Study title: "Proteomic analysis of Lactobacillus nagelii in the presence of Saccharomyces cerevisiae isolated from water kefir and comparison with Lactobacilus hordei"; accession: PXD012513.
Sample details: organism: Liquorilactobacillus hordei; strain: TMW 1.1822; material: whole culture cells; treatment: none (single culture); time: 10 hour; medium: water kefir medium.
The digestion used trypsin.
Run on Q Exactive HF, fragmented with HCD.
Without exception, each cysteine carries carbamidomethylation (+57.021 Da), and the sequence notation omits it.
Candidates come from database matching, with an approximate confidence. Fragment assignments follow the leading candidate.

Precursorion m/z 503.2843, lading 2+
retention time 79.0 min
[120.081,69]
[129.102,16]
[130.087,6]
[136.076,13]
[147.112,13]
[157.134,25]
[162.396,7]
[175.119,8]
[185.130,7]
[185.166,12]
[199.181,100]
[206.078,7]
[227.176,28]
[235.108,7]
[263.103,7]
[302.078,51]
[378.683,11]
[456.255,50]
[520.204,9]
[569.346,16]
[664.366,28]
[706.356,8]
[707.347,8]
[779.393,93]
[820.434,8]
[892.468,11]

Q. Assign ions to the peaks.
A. 147.112: y1, 664.366: y5, 779.393: y6, 227.176: b2, 129.102: y1-H2O, 130.087: y1-NH3, 199.181: a2, 235.108: internal-DF-CO, 263.103: internal-DF, 520.204: internal-DFEQ, 120.081: imm(F)

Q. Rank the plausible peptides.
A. IIDFEQLK
Confidence: very high

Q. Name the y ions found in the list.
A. y1, y5 and y6.

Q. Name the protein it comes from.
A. Pyruvate dehydrogenase E1 component subunit alpha (BSQ49_00265, A0A3S6QLM5, Liquorilactobacillus hordei), residues 5 to 12.